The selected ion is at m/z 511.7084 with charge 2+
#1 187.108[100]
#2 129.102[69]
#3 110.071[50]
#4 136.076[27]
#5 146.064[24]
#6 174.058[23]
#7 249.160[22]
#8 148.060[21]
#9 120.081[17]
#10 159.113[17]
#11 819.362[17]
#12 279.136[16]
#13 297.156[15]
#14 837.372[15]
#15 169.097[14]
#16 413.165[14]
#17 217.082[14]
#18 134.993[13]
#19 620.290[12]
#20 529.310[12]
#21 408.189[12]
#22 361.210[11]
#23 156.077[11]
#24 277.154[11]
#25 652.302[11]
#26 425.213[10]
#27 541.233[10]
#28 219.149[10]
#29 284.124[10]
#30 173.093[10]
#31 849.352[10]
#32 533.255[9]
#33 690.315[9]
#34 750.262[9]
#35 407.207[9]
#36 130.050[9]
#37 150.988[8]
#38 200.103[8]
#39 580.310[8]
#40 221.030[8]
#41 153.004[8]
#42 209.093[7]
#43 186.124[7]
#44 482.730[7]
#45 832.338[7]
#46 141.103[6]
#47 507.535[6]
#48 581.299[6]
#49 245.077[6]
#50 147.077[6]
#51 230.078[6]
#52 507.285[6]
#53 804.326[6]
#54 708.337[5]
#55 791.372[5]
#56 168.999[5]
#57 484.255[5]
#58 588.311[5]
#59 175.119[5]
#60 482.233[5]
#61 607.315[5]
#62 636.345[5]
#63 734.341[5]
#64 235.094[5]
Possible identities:
- [+42.0106]-MDNSGKEAE (strong)
Modifications: acetylation on the N-terminus
Chemical formula: C39H63N11O19S
Precursor mass error: +0.0 ppm
Explained intensity: 15%
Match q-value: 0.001
Protein's organism: Homo sapiens
Order taken from the database: G5-E7
Peak identities: {"148.06": "y1", "533.26": "y5", "620.29": "y6", "734.34": "y7", "849.35": "y8", "174.06": "b1", "804.33": "b7", "130.05": "y1-18", "832.34": "y8-17", "146.06": "a1"}

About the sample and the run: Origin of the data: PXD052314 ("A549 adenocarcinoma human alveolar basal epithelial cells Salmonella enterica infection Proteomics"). The study's record names Escherichia coli and Homo sapiens. The sample: strain: A549; material: cells. Enzyme field: none; sample not digested. The instrument was Orbitrap Exploris 480, and the fragmentation method was HCD.